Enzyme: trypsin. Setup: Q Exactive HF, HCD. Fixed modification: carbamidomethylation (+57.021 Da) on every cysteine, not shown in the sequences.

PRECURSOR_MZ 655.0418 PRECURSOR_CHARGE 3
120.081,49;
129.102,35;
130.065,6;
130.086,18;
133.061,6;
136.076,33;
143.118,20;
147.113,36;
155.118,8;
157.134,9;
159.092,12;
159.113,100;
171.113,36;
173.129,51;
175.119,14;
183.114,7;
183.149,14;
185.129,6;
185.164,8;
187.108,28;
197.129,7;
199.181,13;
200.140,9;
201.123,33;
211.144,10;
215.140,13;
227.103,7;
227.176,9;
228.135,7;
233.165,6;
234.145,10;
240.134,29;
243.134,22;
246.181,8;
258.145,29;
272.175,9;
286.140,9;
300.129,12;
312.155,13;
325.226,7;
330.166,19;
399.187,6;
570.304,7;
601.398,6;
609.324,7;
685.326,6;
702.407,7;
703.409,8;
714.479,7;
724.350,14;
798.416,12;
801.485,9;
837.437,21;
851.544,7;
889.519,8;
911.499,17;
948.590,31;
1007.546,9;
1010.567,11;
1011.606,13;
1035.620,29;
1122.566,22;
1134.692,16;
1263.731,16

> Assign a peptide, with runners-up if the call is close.
LGSLESIEVSPHLLELVK (confidence 99%)

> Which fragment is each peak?
* 147.113 = y1
* 246.181 = y2
* 601.398 = y5
* 714.479 = y6
* 851.544 = y7
* 948.590 = y8
* 1035.620 = y9
* 1134.692 = y10
* 1263.731 = y11
* 171.113 = b2
* 258.145 = b3
* 129.102 = y1-H2O
* 130.086 = y1-NH3
* 240.134 = b3-H2O
* 143.118 = a2
* 312.155 = internal-SLE-H2O
* 330.166 = internal-SLE

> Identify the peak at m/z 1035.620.
m/z 1035.620 is due to y9, that is, the last 9 residues (SPHLLELVK), charge 1+.